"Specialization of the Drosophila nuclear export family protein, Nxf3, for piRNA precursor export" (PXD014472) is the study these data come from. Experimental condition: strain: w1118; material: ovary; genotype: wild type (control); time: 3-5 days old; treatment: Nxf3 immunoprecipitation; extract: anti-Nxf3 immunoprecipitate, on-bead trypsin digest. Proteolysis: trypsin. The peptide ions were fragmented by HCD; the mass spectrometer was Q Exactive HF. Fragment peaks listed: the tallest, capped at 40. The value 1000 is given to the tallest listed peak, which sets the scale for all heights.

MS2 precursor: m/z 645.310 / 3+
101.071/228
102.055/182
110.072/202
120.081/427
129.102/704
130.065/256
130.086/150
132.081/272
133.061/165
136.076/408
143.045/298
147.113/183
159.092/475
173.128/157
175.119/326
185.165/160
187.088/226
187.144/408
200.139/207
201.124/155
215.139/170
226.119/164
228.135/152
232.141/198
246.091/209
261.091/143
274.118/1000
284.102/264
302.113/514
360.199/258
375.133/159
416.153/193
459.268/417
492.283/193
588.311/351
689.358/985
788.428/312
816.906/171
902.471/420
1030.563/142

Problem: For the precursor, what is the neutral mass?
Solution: Neutral mass = 3 × (m/z − 1.00728) = 1932.908 Da.

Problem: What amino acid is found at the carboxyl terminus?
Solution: Arginine (R).

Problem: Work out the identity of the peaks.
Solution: 175.119 y1 | 232.141 y2 | 360.199 y3 | 459.268 y4 | 588.311 y5 | 689.358 y6 | 788.428 y7 | 902.471 y8 | 1030.563 y9 | 816.906 y14++ | 302.113 b2 | 416.153 b3 | 284.102 b2-H2O | 274.118 a2 | 173.128 int VT-CO | 200.139 int VQ-CO | 201.124 int VT | 228.135 int VQ | 246.091 int NM | 261.091 int ME | 375.133 int NME | 101.071 imm(Q) | 102.055 imm(E) | 159.092 imm(W)

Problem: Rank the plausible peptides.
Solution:
1) DWNMELDKNVTEVQGR, 0.99

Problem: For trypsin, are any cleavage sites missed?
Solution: The enzyme failed to cut after K8, giving a count of 1.

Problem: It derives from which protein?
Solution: Protein piwi (piwi, Q9VKM1), residues 421 to 436.

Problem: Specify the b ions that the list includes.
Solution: b2 and b3.

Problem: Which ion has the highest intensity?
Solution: For m/z 274.118, the assignment is a2: the first 2 residues (DW), charge 1+, minus CO.